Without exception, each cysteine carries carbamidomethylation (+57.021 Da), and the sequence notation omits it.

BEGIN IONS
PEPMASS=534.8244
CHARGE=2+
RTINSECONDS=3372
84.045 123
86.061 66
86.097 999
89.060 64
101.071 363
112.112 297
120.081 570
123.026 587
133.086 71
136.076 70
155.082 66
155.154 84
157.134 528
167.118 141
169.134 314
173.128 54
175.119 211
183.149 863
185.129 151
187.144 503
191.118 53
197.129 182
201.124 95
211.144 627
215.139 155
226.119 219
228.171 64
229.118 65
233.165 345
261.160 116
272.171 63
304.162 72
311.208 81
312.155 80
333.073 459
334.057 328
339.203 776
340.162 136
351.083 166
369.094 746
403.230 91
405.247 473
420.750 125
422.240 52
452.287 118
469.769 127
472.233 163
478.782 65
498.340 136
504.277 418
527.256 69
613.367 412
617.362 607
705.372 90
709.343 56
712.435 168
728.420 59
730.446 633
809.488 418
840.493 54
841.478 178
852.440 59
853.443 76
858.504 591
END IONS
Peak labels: y1 +R 175.119, y2 +E 304.162, y3 +V 403.230, y4 +T 504.277, y5 +L 617.362, y6 +L 730.446, y7 +Q 858.504, b2 +[Delta:H(2)C(2)]-LA 211.144, b3 +Q 339.203, b4 +L 452.287, y6-H2O 712.435, y7-H2O 840.493, y7-NH3 841.478, y7-H2O++ 420.750, a1 112.112, a2 183.149, a3 311.208, int. TV-CO 173.128, int. LT-CO 187.144, int. LT-H2O 197.129, int. TV 201.124, int. LT 215.139, int. VE 229.118, imm. E-H2O 84.045, imm. L/I 86.097, imm. Q 101.071
Peptide call: [Delta:H(2)C(2)]-LAQLLTVER
Match probability: 85%
Mods: an acetaldehyde adduct on the N-terminus
Calculated monoisotopic mass: 1067.6339 Da
Mass error: +0.3 ppm
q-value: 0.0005
Protein's organism: Synechocystis sp.
Neutral mass: 1067.634 Da
Stretches of unproven order: L1-A2

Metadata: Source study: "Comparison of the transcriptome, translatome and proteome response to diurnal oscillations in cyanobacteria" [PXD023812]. The sample analysed here came from Synechocystis sp. PCC 6803 substr. GT-I. Sample details: strain: PCC 6803 substrain GT-I; material: cells; medium: BG-11; setting: turbidostat photobioreactor, artificial day-night light regime, 7% CO2. Protease used: trypsin. Instrument used: Q Exactive HF. Fragmentation used: HCD.